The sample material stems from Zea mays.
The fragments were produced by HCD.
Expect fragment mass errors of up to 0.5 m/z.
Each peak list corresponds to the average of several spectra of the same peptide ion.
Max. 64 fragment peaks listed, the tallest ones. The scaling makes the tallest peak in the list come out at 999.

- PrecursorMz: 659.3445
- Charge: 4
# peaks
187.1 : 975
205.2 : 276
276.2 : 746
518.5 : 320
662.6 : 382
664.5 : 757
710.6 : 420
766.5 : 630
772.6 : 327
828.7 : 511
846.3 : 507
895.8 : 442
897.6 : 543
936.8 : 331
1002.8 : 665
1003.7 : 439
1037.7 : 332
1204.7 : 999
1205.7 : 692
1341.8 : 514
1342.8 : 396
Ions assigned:
276.2: y2 or b3
664.5: y6
895.8: y17 2+
1002.8: y19 2+
1204.7: y12
1205.7: y12 isotope
1341.8: y13
1342.8: y13 isotope
Candidate: AFGEQ(deam)PITTPHIHPATAVTFAVAEK, probability 90%
Calculated mass: 2633.3490 Da
Cleavages seen: 5 of 24
Residues whose order the peaks leave open: A1-P6, I7-T8, T9-I12, P14-T19, F20-K25